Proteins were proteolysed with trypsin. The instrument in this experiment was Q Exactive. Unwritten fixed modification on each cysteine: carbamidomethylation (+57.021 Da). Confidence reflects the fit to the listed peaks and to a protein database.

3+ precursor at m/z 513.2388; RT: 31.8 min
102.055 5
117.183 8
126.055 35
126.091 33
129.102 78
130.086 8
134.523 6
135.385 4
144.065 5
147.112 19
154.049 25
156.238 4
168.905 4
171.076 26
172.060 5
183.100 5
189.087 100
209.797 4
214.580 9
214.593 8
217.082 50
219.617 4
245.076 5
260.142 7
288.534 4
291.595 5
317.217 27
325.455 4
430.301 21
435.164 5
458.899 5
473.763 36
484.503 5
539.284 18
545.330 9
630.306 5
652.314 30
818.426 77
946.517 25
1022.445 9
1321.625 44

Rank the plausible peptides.
SEEDMKGSEDLK[Acetyl]K
How sure: 0.99

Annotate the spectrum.
y1 147.11, y2 317.22, y3 430.30, y4 545.33, y7 818.43, y8 946.52, y8 2+ 473.76, y9 2+ 539.28, y11 1321.63, b2 217.08, y1-H2O 129.10, y1-NH3 130.09, y11-H2O 2+ 652.31, a2 189.09, int. ED 245.08, int. MK 260.14, imm E 102.06, imm K(ac)-NH3 126.09

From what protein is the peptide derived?
Myoglobin (Mb, P04247), residues 52 to 64.